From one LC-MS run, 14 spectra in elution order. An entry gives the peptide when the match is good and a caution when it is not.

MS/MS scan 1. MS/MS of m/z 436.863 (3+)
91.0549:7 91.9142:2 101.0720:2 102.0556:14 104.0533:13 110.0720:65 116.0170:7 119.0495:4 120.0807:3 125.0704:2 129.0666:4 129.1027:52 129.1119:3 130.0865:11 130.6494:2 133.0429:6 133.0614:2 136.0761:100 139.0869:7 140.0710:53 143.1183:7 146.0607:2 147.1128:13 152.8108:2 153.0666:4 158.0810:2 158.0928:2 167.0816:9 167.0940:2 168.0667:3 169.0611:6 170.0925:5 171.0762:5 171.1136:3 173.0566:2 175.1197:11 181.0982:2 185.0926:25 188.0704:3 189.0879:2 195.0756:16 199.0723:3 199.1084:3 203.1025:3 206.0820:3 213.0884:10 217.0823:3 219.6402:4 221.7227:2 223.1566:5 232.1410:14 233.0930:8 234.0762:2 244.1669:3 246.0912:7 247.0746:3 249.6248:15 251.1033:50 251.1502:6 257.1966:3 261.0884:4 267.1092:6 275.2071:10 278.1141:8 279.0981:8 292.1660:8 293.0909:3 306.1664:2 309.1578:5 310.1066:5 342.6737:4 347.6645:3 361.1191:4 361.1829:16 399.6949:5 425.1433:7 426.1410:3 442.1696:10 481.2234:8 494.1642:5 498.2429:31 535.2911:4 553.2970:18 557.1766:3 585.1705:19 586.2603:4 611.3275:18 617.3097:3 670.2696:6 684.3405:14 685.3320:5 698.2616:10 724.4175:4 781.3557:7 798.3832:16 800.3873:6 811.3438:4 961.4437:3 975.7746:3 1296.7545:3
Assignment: ETDYNMDYKK selected as M+2
Match probability: 0.99
Identified fragments:
- 147.1128: y1
- 275.2071: y2
- 219.6402: y3(2+)
- 553.2970: y4
- 684.3405: y5
- 342.6737: y5(2+)
- 798.3832: y6
- 399.6949: y6(2+)
- 961.4437: y7
- 481.2234: y7(2+)
- 129.1027: y1-H2O
- 130.0865: y1-NH3
- 257.1966: y2-H2O
- 535.2911: y4-H2O
- 781.3557: y6-NH3
- 213.0884: b2-H2O
- 102.0556: a1
- 203.1025: a2
- 361.1191: internal NMD
- 104.0533: immonium M
- 136.0761: immonium Y

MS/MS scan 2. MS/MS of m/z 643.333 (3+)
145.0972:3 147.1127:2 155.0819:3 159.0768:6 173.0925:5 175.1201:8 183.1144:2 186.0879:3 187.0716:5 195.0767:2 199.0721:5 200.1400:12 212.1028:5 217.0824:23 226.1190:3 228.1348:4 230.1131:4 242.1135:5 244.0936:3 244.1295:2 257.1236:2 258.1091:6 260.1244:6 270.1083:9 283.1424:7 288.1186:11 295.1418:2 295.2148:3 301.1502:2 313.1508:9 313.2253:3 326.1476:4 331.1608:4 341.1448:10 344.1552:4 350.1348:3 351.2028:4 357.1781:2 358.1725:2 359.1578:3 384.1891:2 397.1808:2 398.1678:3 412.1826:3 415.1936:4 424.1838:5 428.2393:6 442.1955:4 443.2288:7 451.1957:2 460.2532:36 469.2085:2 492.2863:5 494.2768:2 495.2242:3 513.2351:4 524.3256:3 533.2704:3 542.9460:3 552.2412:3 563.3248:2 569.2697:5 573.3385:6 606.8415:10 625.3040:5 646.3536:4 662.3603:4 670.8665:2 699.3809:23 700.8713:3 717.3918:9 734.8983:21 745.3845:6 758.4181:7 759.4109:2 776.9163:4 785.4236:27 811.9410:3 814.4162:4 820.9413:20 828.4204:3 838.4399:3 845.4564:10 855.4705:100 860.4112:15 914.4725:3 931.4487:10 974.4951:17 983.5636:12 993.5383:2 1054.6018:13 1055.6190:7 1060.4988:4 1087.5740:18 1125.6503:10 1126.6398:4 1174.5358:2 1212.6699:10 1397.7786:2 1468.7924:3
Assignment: TN(deam)AATAGQSAAKPNAIPSTR
Match probability: 0.98
Identified fragments:
- 175.1201: y1
- 460.2532: y4
- 573.3385: y5
- 758.4181: y7
- 855.4705: y8
- 428.2393: y8(2+)
- 983.5636: y9
- 492.2863: y9(2+)
- 1054.6018: y10
- 1125.6503: y11
- 563.3248: y11(2+)
- 1212.6699: y12
- 606.8415: y12(2+)
- 670.8665: y13(2+)
- 699.3809: y14(2+)
- 1468.7924: y15
- 734.8983: y15(2+)
- 785.4236: y16(2+)
- 820.9413: y17(2+)
- 217.0824: b2
- 288.1186: b3
- 359.1578: b4
- 443.2288: y4-NH3
- 838.4399: y8-NH3
- 662.3603: y13-NH3(2+)
- 776.9163: y16-NH3(2+)
- 811.9410: y17-H2O(2+)
- 199.0721: b2-H2O
- 270.1083: b3-H2O
- 341.1448: b4-H2O
- 442.1955: b5-H2O
- 513.2351: b6-H2O
- 260.1244: a3
- 331.1608: a4
- 145.0972: internal AT-CO
- 155.0819: internal AT-H2O
- 159.0768: internal SA
- 173.0925: internal AT
- 186.0879: internal GQ
- 187.0716: internal N(deam)A
- 200.1400: internal AK
- 212.1028: internal PN
- 226.1190: internal AAT-H2O
- 230.1131: internal TAG
- 244.1295: internal AAT
- 257.1236: internal AGQ
- 258.1091: internal N(deam)AA
- 283.1424: internal PNA
- 301.1502: internal ATAG
- 344.1552: internal AGQS
- 358.1725: internal TAGQ

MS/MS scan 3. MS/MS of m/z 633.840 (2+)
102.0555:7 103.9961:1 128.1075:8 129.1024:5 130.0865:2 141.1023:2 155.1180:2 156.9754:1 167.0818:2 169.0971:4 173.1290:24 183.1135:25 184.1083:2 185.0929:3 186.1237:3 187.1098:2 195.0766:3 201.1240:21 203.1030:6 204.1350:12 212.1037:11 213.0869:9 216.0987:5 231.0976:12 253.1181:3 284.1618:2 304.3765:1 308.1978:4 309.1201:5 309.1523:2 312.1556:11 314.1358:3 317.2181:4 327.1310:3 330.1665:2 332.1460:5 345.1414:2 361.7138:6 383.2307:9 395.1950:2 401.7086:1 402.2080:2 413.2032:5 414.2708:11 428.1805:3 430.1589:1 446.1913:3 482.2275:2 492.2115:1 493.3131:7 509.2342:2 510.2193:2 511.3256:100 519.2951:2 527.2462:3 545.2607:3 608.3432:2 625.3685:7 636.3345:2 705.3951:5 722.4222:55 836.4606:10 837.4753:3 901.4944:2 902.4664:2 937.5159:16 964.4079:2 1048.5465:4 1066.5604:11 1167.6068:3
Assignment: VTETNPNPPLGK
Match probability: 0.99
Identified fragments:
- 204.1350: y2
- 317.2181: y3
- 414.2708: y4
- 511.3256: y5
- 625.3685: y6
- 722.4222: y7
- 361.7138: y7(2+)
- 836.4606: y8
- 937.5159: y9
- 1066.5604: y10
- 1167.6068: y11
- 201.1240: b2
- 330.1665: b3
- 545.2607: b5
- 129.1024: y1-H2O
- 130.0865: y1-NH3
- 186.1237: y2-H2O
- 187.1098: y2-NH3
- 608.3432: y6-NH3
- 705.3951: y7-NH3
- 1048.5465: y10-H2O
- 183.1135: b2-H2O
- 312.1556: b3-H2O
- 413.2032: b4-H2O
- 527.2462: b5-H2O
- 173.1290: a2
- 184.1083: internal NP-CO
- 203.1030: internal TE-CO
- 212.1037: internal NP
- 213.0869: internal TE-H2O
- 216.0987: internal TN
- 231.0976: internal TE
- 308.1978: internal PPL
- 314.1358: internal TET-H2O
- 327.1310: internal ETN-H2O
- 332.1460: internal TET
- 345.1414: internal ETN
- 446.1913: internal TETN
- 519.2951: internal PNPPL
- 102.0555: immonium E

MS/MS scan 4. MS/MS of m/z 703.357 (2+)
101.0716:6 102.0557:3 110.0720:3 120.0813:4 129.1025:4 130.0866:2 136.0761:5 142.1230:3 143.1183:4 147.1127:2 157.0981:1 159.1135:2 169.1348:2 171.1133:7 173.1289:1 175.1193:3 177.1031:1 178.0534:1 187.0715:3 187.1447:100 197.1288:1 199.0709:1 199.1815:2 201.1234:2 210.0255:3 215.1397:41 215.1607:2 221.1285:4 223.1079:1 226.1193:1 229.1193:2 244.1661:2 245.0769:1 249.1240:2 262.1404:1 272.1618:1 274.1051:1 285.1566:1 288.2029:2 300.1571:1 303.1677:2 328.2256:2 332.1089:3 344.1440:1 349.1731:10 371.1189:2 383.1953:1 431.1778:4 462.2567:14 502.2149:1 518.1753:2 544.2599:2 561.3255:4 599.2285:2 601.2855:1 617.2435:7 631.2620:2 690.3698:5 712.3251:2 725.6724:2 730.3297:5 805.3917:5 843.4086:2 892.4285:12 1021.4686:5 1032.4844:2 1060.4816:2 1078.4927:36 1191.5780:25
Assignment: TIIGESDEVISS(fo)K
Match probability: 0.85
Identified fragments:
- 147.1127: y1
- 262.1404: y2
- 349.1731: y3
- 462.2567: y4
- 561.3255: y5
- 690.3698: y6
- 805.3917: y7
- 892.4285: y8
- 1021.4686: y9
- 1078.4927: y10
- 1191.5780: y11
- 215.1397: b2
- 328.2256: b3
- 129.1025: y1-H2O
- 130.0866: y1-NH3
- 1060.4816: y10-H2O
- 197.1288: b2-H2O
- 187.1447: a2
- 143.1183: internal IG-CO
- 171.1133: internal IG
- 173.1289: internal IS-CO
- 187.0715: internal GE
- 201.1234: internal IS
- 229.1193: internal EV
- 245.0769: internal DE
- 274.1051: internal GES
- 300.1571: internal IGE
- 332.1089: internal ESD
- 344.1440: internal DEV
- 431.1778: internal SDEV
- 102.0557: immonium E

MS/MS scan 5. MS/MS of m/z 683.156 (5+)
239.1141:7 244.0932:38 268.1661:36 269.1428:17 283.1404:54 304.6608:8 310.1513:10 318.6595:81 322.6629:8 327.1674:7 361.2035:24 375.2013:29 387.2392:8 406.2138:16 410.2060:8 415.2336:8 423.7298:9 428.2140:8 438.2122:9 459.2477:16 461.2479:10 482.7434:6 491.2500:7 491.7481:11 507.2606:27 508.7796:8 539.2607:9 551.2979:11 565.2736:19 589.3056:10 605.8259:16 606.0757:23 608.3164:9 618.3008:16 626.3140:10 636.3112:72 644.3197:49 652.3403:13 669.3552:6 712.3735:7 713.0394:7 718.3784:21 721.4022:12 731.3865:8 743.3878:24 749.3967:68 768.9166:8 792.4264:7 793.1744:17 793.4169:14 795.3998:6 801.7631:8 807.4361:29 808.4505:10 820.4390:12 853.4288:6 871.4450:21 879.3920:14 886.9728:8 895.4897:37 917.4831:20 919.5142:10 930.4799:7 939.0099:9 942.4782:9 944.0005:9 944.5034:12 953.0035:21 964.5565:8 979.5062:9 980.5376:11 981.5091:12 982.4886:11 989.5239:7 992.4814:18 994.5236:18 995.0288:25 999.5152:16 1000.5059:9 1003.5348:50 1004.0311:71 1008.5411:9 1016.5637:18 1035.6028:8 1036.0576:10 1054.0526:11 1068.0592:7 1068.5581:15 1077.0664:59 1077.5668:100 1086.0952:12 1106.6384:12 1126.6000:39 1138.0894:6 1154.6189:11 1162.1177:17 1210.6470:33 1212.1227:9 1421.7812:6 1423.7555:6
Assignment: DGAPTGATHAIPAVFTS(fo)PIRPDIVQQVHTGMAK
Match probability: 0.75
Also possible: DGAPTGATHAIPAVFT(fo)SPIRPDIVQQVHTGMAK (0.15)
These differ only in where the modification sits.
Identified fragments, assuming the first:
- 406.2138: y4
- 507.2606: y5
- 644.3197: y6
- 322.6629: y6(2+)
- 743.3878: y7
- 871.4450: y8
- 999.5152: y9
- 1423.7555: y13
- 712.3735: y13(2+)
- 895.4897: y16(2+)
- 953.0035: y17(2+)
- 1003.5348: y18(2+)
- 669.3552: y18(3+)
- 1077.0664: y19(2+)
- 718.3784: y19(3+)
- 1126.6000: y20(2+)
- 1162.1177: y21(2+)
- 1210.6470: y22(2+)
- 807.4361: y22(3+)
- 244.0932: b3
- 879.3920: b10
- 992.4814: b11
- 995.0288: b20(2+)
- 626.3140: y6-H2O
- 853.4288: y8-H2O
- 981.5091: y9-H2O
- 982.4886: y9-NH3
- 491.2500: y9-H2O(2+)
- 491.7481: y9-NH3(2+)
- 886.9728: y16-NH3(2+)
- 944.0005: y17-H2O(2+)
- 944.5034: y17-NH3(2+)
- 994.5236: y18-H2O(2+)
- 1068.0592: y19-H2O(2+)
- 1068.5581: y19-NH3(2+)
- 268.1661: internal PAV
- 310.1513: internal ATH
- 327.1674: internal GAPT
- 415.2336: internal PAVF
- 428.2140: internal PTGAT
- 565.2736: internal PTGATH
- 1004.0311: y18(2+) 13C
- 1077.5668: y19(2+) 13C

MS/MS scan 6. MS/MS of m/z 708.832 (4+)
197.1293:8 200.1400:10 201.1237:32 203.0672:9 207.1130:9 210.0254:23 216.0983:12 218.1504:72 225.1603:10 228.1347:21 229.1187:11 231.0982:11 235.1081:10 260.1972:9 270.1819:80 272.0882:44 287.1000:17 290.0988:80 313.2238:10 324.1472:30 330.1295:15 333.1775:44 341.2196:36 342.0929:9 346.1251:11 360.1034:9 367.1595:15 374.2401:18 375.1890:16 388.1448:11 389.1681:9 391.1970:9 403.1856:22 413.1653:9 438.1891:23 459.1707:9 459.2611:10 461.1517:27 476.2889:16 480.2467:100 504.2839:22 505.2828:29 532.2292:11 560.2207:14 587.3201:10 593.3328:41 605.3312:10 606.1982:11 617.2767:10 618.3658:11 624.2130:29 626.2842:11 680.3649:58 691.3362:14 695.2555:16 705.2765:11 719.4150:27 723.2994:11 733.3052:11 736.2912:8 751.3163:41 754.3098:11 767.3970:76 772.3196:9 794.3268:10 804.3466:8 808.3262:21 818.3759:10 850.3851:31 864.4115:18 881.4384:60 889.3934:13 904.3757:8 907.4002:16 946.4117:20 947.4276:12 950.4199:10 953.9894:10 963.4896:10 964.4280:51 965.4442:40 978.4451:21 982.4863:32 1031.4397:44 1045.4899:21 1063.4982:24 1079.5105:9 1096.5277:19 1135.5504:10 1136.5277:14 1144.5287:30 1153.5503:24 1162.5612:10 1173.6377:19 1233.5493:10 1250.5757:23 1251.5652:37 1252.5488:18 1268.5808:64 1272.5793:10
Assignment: GVLAYTEDDVVSSDLN(deam)GNTNSSIFDAK
Match probability: 0.90
Identified fragments:
- 218.1504: y2
- 333.1775: y3
- 480.2467: y4
- 593.3328: y5
- 680.3649: y6
- 767.3970: y7
- 881.4384: y8
- 982.4863: y9
- 1096.5277: y10
- 1153.5503: y11
- 1268.5808: y12
- 691.3362: y13(2+)
- 270.1819: b3
- 341.2196: b4
- 504.2839: b5
- 605.3312: b6
- 964.4280: b9
- 1063.4982: b10
- 1162.5612: b11
- 200.1400: y2-H2O
- 201.1237: y2-NH3
- 864.4115: y8-NH3
- 1079.5105: y10-NH3
- 1135.5504: y11-H2O
- 1136.5277: y11-NH3
- 1250.5757: y12-H2O
- 626.2842: y12-NH3(2+)
- 587.3201: b6-H2O
- 946.4117: b9-H2O
- 1045.4899: b10-H2O
- 313.2238: a4
- 476.2889: a5
- 203.0672: internal SD
- 207.1130: internal AY-CO
- 216.0983: internal NT
- 229.1187: internal DL
- 231.0982: internal TE
- 235.1081: internal AY
- 272.0882: internal SSD-H2O
- 287.1000: internal N(deam)GN
- 290.0988: internal SSD
- 330.1295: internal DDV
- 342.0929: internal EDD-H2O
- 346.1251: internal TED
- 360.1034: internal EDD
- 388.1448: internal N(deam)GNT
- 389.1681: internal VSSD
- 403.1856: internal SSDL
- 459.1707: internal EDDV
- 461.1517: internal TEDD

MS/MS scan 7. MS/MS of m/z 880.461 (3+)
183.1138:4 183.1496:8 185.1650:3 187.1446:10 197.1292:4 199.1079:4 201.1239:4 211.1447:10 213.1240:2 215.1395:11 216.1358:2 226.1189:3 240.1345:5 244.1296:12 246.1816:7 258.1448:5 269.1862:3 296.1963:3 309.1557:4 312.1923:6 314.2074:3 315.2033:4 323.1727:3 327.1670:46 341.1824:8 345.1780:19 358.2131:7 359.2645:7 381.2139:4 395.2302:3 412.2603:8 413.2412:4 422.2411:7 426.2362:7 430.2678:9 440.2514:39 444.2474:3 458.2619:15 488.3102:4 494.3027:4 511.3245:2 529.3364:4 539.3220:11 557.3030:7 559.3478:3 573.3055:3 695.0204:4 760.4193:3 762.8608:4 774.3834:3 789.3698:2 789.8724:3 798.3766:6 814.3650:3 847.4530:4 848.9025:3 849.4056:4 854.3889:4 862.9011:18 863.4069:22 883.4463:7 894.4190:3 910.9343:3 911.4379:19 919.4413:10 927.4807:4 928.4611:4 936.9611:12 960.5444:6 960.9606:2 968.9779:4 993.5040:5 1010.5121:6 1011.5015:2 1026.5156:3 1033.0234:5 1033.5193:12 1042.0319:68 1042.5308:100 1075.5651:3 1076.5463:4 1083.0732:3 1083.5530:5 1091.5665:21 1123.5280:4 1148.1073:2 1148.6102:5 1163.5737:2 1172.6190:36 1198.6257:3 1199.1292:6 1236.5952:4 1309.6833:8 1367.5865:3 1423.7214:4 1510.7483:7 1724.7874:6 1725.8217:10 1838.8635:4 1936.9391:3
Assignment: SGVTIVPLFSQSNHPDLSSNAELVK
Match probability: 0.99
Identified fragments:
- 246.1816: y2
- 359.2645: y3
- 488.3102: y4
- 559.3478: y5
- 760.4193: y7
- 847.4530: y8
- 960.5444: y9
- 1075.5651: y10
- 1172.6190: y11
- 1309.6833: y12
- 1423.7214: y13
- 1510.7483: y14
- 936.9611: y17(2+)
- 993.5040: y18(2+)
- 1042.0319: y19(2+)
- 1091.5665: y20(2+)
- 1148.1073: y21(2+)
- 1198.6257: y22(2+)
- 244.1296: b3
- 345.1780: b4
- 458.2619: b5
- 1076.5463: b21(2+)
- 1033.0234: y19-H2O(2+)
- 1033.5193: y19-NH3(2+)
- 226.1189: b3-H2O
- 327.1670: b4-H2O
- 440.2514: b5-H2O
- 539.3220: b6-H2O
- 216.1358: a3
- 430.2678: a5
- 183.1138: internal VT-H2O
- 183.1496: internal PL-CO
- 187.1446: internal TI-CO
- 197.1292: internal VP
- 201.1239: internal VT
- 211.1447: internal PL
- 215.1395: internal TI
- 240.1345: internal GVT-H2O
- 258.1448: internal GVT
- 296.1963: internal VTI-H2O
- 314.2074: internal VTI
- 358.2131: internal PLF
- 413.2412: internal AELV
- 573.3055: internal PLFSQ
- 1042.5308: y19(2+) 13C
- 1148.6102: y21(2+) 13C
- 1199.1292: y22(2+) 13C

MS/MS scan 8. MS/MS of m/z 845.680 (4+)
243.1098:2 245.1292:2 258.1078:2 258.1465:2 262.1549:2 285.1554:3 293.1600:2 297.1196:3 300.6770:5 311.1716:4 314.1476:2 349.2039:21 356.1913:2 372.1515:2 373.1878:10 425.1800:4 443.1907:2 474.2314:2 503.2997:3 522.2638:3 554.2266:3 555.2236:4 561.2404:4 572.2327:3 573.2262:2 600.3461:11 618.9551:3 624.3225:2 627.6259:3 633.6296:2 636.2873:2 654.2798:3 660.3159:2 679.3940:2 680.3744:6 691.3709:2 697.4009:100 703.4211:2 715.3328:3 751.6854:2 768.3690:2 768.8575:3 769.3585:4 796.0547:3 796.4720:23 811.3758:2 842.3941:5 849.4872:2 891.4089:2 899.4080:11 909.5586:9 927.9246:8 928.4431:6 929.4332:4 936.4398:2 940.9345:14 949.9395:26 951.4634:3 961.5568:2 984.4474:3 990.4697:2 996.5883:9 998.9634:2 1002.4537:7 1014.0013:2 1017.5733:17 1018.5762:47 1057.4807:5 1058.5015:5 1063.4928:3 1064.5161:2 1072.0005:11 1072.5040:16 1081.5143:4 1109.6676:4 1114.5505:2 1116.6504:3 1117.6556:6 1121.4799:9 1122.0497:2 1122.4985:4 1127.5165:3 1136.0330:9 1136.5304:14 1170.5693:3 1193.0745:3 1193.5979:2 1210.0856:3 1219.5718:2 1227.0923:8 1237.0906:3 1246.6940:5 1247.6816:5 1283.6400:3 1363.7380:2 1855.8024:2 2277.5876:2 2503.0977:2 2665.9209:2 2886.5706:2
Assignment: LN(deam)GVHTYSEPQTHAFNTPFQLSLVPPSVAAR
Match probability: 0.70
Identified fragments:
- 503.2997: y5
- 600.3461: y6
- 300.6770: y6(2+)
- 697.4009: y7
- 349.2039: y7(2+)
- 796.4720: y8
- 909.5586: y9
- 996.5883: y10
- 1109.6676: y11
- 522.2638: b5
- 1002.4537: b9
- 768.8575: b14(2+)
- 842.3941: b15(2+)
- 899.4080: b16(2+)
- 949.9395: b17(2+)
- 633.6296: b17(3+)
- 1072.0005: b19(2+)
- 1136.0330: b20(2+)
- 679.3940: y7-H2O
- 680.3744: y7-NH3
- 768.3690: b7-H2O
- 769.3585: b7-NH3
- 984.4474: b9-H2O
- 940.9345: b17-H2O(2+)
- 1063.4928: b19-NH3(2+)
- 1127.5165: b20-NH3(2+)
- 1227.0923: b22-H2O(2+)
- 1283.6400: b23-H2O(2+)
- 258.1465: a3
- 245.1292: internal PF
- 373.1878: internal PFQ
- 1072.5040: b19(2+) 13C
- 1136.5304: b20(2+) 13C

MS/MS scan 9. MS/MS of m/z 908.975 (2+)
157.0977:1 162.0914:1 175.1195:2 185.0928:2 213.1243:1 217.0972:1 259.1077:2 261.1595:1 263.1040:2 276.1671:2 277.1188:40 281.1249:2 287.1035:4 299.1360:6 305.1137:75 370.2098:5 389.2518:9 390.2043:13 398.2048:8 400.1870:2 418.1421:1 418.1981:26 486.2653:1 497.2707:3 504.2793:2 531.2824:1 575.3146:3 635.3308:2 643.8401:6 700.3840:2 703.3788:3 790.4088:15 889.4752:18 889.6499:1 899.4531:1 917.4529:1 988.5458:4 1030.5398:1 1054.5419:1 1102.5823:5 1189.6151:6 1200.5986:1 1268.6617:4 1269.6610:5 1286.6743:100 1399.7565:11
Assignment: (ac)-DFLLPSNVVSQADLTR
Match probability: 0.75
Identified fragments:
- 175.1195: y1
- 276.1671: y2
- 389.2518: y3
- 504.2793: y4
- 575.3146: y5
- 703.3788: y6
- 790.4088: y7
- 889.4752: y8
- 988.5458: y9
- 1102.5823: y10
- 1189.6151: y11
- 1286.6743: y12
- 643.8401: y12(2+)
- 1399.7565: y13
- 700.3840: y13(2+)
- 305.1137: b2
- 418.1981: b3
- 531.2824: b4
- 486.2653: y4-H2O
- 1268.6617: y12-H2O
- 635.3308: y12-NH3(2+)
- 287.1035: b2-H2O
- 400.1870: b3-H2O
- 277.1188: a2
- 390.2043: a3
- 157.0977: internal PS-CO
- 185.0928: internal PS
- 261.1595: internal FL
- 281.1249: internal PSN-H2O
- 299.1360: internal PSN
- 398.2048: internal PSNV
- 497.2707: internal PSNVV
- 1269.6610: y12-H2O 13C

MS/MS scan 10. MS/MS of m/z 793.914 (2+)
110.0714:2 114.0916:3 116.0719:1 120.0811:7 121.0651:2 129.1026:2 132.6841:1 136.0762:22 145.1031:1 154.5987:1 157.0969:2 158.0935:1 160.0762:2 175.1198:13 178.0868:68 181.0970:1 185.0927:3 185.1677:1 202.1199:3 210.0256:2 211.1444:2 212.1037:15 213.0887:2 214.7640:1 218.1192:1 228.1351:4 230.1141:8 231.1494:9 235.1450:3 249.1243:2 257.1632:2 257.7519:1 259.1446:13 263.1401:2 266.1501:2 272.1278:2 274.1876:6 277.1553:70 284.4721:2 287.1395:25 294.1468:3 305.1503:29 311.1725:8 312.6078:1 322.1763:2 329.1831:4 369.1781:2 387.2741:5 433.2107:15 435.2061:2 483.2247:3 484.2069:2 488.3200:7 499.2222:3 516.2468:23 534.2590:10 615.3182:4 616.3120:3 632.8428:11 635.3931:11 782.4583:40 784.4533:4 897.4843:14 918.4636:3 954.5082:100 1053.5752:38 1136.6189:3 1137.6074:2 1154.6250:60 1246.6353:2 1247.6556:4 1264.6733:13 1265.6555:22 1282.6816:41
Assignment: (ac)-YVQTVGDFFTIVR
Match probability: 0.80
Identified fragments:
- 175.1198: y1
- 274.1876: y2
- 387.2741: y3
- 488.3200: y4
- 635.3931: y5
- 782.4583: y6
- 897.4843: y7
- 954.5082: y8
- 1053.5752: y9
- 1154.6250: y10
- 1282.6816: y11
- 305.1503: b2
- 433.2107: b3
- 534.2590: b4
- 158.0935: y1-NH3
- 257.1632: y2-NH3
- 1136.6189: y10-H2O
- 1137.6074: y10-NH3
- 1264.6733: y11-H2O
- 1265.6555: y11-NH3
- 632.8428: y11-H2O(2+)
- 287.1395: b2-H2O
- 516.2468: b4-H2O
- 615.3182: b5-H2O
- 178.0868: a1
- 277.1553: a2
- 129.1026: internal VG-CO
- 157.0969: internal VG
- 202.1199: internal QT-CO
- 212.1037: internal QT-H2O
- 228.1351: internal VQ
- 230.1141: internal QT
- 249.1243: internal FT
- 311.1725: internal VQT-H2O
- 329.1831: internal VQT
- 120.0811: immonium F
- 136.0762: immonium Y

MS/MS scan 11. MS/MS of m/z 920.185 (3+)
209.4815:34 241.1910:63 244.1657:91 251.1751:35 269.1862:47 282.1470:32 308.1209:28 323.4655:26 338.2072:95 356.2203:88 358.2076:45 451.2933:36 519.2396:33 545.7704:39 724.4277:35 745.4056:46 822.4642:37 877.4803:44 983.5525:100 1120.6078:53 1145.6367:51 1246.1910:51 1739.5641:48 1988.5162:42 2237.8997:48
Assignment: (ac)-LLSLFEELKPDVVIHTASPVAVNPK
Match probability: 0.40
Identified fragments:
- 244.1657: y2
- 358.2076: y3
- 724.4277: y7
- 983.5525: y10
- 1120.6078: y11
- 822.4642: y16(2+)
- 1145.6367: y21(2+)
- 269.1862: b2
- 356.2203: b3
- 745.4056: b6
- 251.1751: b2-H2O
- 338.2072: b3-H2O
- 451.2933: b4-H2O
- 241.1910: a2

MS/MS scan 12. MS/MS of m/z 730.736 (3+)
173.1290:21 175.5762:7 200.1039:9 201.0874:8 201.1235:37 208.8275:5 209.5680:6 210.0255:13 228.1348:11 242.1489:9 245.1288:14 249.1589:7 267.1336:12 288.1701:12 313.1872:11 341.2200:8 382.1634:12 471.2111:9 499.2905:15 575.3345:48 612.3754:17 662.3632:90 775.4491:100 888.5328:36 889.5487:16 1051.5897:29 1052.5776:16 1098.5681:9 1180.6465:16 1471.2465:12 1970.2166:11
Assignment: SLVQAIGAAEAGAYLISPFVGR
Match probability: 0.90
Identified fragments:
- 575.3345: y5
- 288.1701: y5(2+)
- 662.3632: y6
- 775.4491: y7
- 888.5328: y8
- 1051.5897: y9
- 201.1235: b2
- 499.2905: b5
- 612.3754: b6
- 173.1290: a2
- 200.1039: internal QA
- 201.0874: internal AE
- 228.1348: internal VQ
- 242.1489: internal AIG
- 245.1288: internal PF
- 313.1872: internal QAI
- 341.2200: internal LVQ

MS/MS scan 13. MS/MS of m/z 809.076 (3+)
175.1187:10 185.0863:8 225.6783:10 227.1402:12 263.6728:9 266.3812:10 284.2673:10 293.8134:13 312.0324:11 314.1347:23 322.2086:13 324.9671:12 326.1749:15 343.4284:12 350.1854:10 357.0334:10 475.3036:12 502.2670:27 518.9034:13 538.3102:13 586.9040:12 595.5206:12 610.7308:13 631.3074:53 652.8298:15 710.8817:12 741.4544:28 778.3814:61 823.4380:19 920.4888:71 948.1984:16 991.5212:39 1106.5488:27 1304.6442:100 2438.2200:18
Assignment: (ac)-LAFQEFMIVPTDAPTFSEALR
Match probability: 0.90
Identified fragments:
- 175.1187: y1
- 823.4380: y7
- 920.4888: y8
- 991.5212: y9
- 1106.5488: y10
- 1304.6442: y12
- 652.8298: y12(2+)
- 227.1402: b2
- 502.2670: b4
- 631.3074: b5
- 778.3814: b6
- 314.1347: internal PTD

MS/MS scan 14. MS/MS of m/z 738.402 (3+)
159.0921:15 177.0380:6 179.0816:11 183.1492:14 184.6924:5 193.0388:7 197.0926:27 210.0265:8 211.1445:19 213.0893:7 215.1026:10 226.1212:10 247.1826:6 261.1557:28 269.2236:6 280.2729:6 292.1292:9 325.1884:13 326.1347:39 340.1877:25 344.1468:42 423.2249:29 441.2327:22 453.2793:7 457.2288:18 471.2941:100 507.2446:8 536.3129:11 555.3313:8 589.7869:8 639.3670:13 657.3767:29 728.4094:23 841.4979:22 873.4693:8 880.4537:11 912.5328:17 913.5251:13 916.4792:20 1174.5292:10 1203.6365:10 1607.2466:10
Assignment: (ac)-ATEIPLETLYQAIAWPLNK
Match probability: 0.90
Identified fragments:
- 261.1557: y2
- 471.2941: y4
- 657.3767: y5
- 728.4094: y6
- 841.4979: y7
- 912.5328: y8
- 1203.6365: y10
- 215.1026: b2
- 344.1468: b3
- 457.2288: b4
- 453.2793: y4-H2O
- 197.0926: b2-H2O
- 326.1347: b3-H2O
- 183.1492: internal IP-CO
- 211.1445: internal IP
- 292.1292: internal YQ
- 325.1884: internal PLN
- 340.1877: internal EIP
- 441.2327: internal TEIP
- 507.2446: internal ETLY
- 159.0921: immonium W

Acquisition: The sample was prepared from Fusarium graminearum. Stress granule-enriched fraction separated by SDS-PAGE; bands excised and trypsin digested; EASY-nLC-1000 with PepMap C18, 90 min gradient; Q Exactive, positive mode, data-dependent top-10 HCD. Conditions of this sample: extract: stress granule-enriched fraction. Proteins were subjected to digestion with trypsin. The mass spectrometer used for acquisition was Q Exactive.